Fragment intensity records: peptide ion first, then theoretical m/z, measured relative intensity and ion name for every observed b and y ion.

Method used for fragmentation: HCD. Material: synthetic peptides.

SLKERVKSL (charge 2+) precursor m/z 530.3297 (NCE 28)
132.102	5.5 (y_1)
201.123	18.9 (b_2)
219.134	32.1 (y_2)
347.229	7.1 (y_3)
421.266	100.0 (b_7^2+)
430.272	84.5 (y_7^2+)
458.261	8.4 (b_4)
464.782	47.9 (b_8^2+)
486.814	15.5 (y_8^2+)
602.398	10.9 (y_5)
614.362	4.7 (b_5)
713.430	16.7 (b_6)
731.441	38.9 (y_6)
841.525	39.6 (b_7)
859.536	73.4 (y_7)

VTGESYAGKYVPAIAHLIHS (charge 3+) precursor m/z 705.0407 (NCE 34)
106.050	13.2 (y_1)
201.123	68.4 (b_2)
235.142	5.7 (y_4^2+)
243.109	75.7 (y_2)
258.145	5.9 (b_3)
303.672	9.1 (y_5^2+)
356.193	22.3 (y_3)
387.187	10.8 (b_4)
395.732	6.4 (y_7^2+)
469.277	14.6 (y_4)
474.219	3.9 (b_5)
479.777	54.8 (y_9^2+)
606.336	30.3 (y_5)
677.373	41.1 (y_6)
703.401	5.3 (y_13^2+)
708.320	10.1 (b_7)
718.875	14.1 (b_14^2+)
754.393	6.4 (b_15^2+)
765.341	13.9 (b_8)
790.457	18.6 (y_7)
820.451	7.3 (y_15^2+)
861.494	10.5 (y_8)
863.967	8.6 (y_16^2+)
893.436	18.0 (b_9)
956.999	19.6 (y_18^2+)
958.547	100.0 (y_9)
1007.523	16.1 (y_19^2+)
1056.500	42.4 (b_10)
1155.568	17.6 (b_11)
1220.679	16.7 (y_11)
1323.658	7.2 (b_13)
1405.795	6.1 (y_13)

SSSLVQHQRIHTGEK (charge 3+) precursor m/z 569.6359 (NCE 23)
147.113	5.7 (y_1)
175.071	24.0 (b_2)
262.103	2.6 (b_3)
375.187	6.1 (b_4)
420.738	2.5 (y_7^2+)
434.220	2.2 (b_8^2+)
434.225	2.2 (y_4)
474.256	6.6 (b_5)
484.767	12.8 (y_8^2+)
512.270	15.6 (b_9^2+)
553.297	15.7 (y_9^2+)
617.326	47.4 (y_10^2+)
637.342	2.4 (b_11^2+)
666.860	61.4 (y_11^2+)
723.402	36.5 (y_12^2+)
739.373	2.0 (b_7)
766.918	100.0 (y_13^2+)
780.898	24.0 (b_14^2+)
810.434	10.5 (y_14^2+)

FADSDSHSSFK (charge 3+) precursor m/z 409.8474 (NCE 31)
147.113	70.8 (y_1)
219.113	26.6 (b_2)
294.181	14.1 (y_2)
303.156	12.6 (y_5^2+)
346.672	27.1 (y_6^2+)
381.213	20.7 (y_3)
404.185	16.7 (y_7^2+)
447.701	63.6 (y_8^2+)
468.245	47.8 (y_4)
505.215	100.0 (y_9^2+)
540.733	48.2 (y_10^2+)
605.304	23.0 (y_5)
692.336	39.7 (y_6)
807.363	43.4 (y_7)
894.395	47.7 (y_8)
1009.422	14.8 (y_9)

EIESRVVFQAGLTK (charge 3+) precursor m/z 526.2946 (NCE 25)
147.113	8.7 (y_1)
243.134	7.8 (b_2)
248.160	6.7 (y_2)
309.184	1.4 (y_6^2+)
382.719	14.3 (y_7^2+)
418.266	15.8 (y_4)
489.303	30.8 (y_5)
603.354	41.1 (y_11^2+)
617.362	30.2 (y_6)
665.362	4.9 (b_12^2+)
667.875	100.0 (y_12^2+)
764.430	56.4 (y_7)
813.446	1.7 (b_7)
863.499	5.9 (y_8)

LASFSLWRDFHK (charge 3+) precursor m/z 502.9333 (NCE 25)
147.113	2.3 (y_1)
185.128	20.6 (b_2)
272.160	2.4 (b_3)
284.172	1.0 (y_2)
431.240	3.6 (y_3)
444.727	0.6 (y_6^2+)
501.269	1.3 (y_7^2+)
544.785	5.4 (y_8^2+)
546.267	0.6 (y_4)
618.320	8.8 (y_9^2+)
661.836	100.0 (y_10^2+)
680.844	0.8 (b_11^2+)
697.354	50.5 (y_11^2+)
702.368	1.4 (y_5)
1001.532	0.5 (y_7)

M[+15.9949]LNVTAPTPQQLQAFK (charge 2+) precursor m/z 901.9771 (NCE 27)
147.113	2.8 (y_1)
261.127	30.2 (b_2)
294.181	4.6 (y_2)
365.218	6.4 (y_3)
375.170	25.8 (b_3)
474.238	29.2 (b_4)
480.269	0.8 (y_8^2+)
493.277	6.5 (y_4)
575.286	10.8 (b_5)
579.319	2.6 (y_10^2+)
606.361	3.5 (y_5)
614.838	1.3 (y_11^2+)
646.323	17.2 (b_6)
665.362	2.6 (y_12^2+)
734.420	3.0 (y_6)
743.376	0.6 (b_7)
771.917	0.4 (y_14^2+)
844.423	1.7 (b_8)
862.478	0.5 (y_7)
959.531	22.0 (y_8)
1060.579	3.1 (y_9)
1157.631	100.0 (y_10)
1197.593	0.7 (b_11)
1228.668	29.9 (y_11)
1329.716	39.0 (y_12)
1428.785	7.5 (y_13)
1509.773	0.6 (b_14)
1542.828	5.0 (y_14)
1655.911	0.4 (y_15)

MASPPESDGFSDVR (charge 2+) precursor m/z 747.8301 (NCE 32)
175.119	6.6 (y_1)
203.085	10.1 (b_2)
274.187	69.2 (y_2)
290.117	8.8 (b_3)
387.170	1.1 (b_4)
389.214	0.9 (y_3)
476.246	2.8 (y_4)
484.222	0.5 (b_5)
554.749	21.0 (y_10^2+)
603.275	100.0 (y_11^2+)
613.265	1.0 (b_6)
623.315	1.3 (y_5)
646.791	3.0 (y_12^2+)
680.336	17.6 (y_6)
700.297	0.4 (b_7)
795.363	5.3 (y_7)
882.395	16.7 (y_8)
1011.438	10.1 (y_9)
1019.414	1.0 (b_10)
1108.491	48.3 (y_10)
1205.543	12.8 (y_11)
1292.575	3.8 (y_12)
1363.612	1.4 (y_13)

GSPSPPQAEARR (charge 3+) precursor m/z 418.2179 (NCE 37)
145.061	9.2 (b_2)
175.119	27.8 (y_1)
201.632	8.3 (y_3^2+)
301.672	1.5 (y_5^2+)
331.220	0.5 (y_2)
365.701	9.2 (y_6^2+)
402.257	5.9 (y_3)
414.228	100.0 (y_7^2+)
426.198	2.9 (b_5)
462.754	74.2 (y_8^2+)
506.270	43.8 (y_9^2+)
523.251	4.4 (b_6)
531.300	2.6 (y_4)
554.797	7.5 (y_10^2+)
602.337	7.1 (y_5)
730.395	4.6 (y_6)
827.448	17.3 (y_7)
924.501	1.4 (y_8)